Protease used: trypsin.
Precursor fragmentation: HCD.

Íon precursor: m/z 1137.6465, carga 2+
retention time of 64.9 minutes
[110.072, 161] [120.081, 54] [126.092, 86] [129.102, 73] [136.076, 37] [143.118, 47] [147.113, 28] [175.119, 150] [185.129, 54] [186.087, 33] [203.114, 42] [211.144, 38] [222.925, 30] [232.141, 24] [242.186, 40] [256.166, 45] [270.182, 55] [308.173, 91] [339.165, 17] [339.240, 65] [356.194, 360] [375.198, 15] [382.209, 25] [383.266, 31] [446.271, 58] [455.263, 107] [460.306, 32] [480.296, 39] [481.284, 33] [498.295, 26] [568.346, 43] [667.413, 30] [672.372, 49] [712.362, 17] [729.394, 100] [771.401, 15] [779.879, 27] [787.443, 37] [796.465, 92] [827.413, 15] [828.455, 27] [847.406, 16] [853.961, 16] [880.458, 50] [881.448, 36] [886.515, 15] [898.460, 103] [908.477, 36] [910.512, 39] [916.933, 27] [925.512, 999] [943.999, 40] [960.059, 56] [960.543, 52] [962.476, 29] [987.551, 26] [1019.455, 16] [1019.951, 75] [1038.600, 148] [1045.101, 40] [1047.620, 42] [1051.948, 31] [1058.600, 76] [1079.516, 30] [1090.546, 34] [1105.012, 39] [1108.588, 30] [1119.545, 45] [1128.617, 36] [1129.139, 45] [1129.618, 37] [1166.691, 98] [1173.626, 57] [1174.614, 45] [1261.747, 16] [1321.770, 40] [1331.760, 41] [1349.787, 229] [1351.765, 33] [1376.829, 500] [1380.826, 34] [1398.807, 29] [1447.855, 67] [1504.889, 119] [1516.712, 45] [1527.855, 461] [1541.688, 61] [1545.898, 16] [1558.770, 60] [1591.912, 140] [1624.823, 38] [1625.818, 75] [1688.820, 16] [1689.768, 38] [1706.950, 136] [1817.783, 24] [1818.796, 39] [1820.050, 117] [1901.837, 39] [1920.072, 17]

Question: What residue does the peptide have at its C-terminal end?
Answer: R, that is, arginine.

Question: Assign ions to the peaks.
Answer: {"175.119": "y1 +R", "232.141": "y2 +G", "446.271": "y4 +TL", "672.372": "y6 +PE", "729.394": "y7 +G", "828.455": "y8 +V", "925.512": "y9 +P", "1038.600": "y10 +I", "1166.691": "y11 +K", "1376.829": "y13 +PI", "1447.855": "y14 +A", "1504.889": "y15 +G", "1591.912": "y16 +S", "796.465": "y16++", "1706.950": "y17 +D", "853.961": "y17++", "1820.050": "y18 +L", "910.512": "y18++", "960.059": "y19++ +V", "356.194": "b3 +(ac)-GQK", "455.263": "b4 +V", "568.346": "b5 +L", "827.413": "b8 +DSG", "898.460": "b9 +A", "1108.588": "b11 +PI", "1349.787": "b13 +KI", "1545.898": "b15 +PV", "712.362": "y7-NH3", "908.477": "y9-NH3", "1261.747": "y12-H2O", "787.443": "y16-H2O++", "339.165": "b3-NH3", "880.458": "b9-H2O", "881.448": "b9-NH3", "1331.760": "b13-H2O", "1128.617": "prec-H2O++", "1129.139": "prec-NH3++", "211.144": "internal PI", "242.186": "internal IK", "339.240": "internal PIK"}

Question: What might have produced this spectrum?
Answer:
#1 (ac)-GQKVLDSGAPIKIPVGPETLGR 0.95
#2 GQK(ac)VLDSGAPIKIPVGPETLGR 0.05

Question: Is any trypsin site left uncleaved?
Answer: missed=2; after K3 and K12.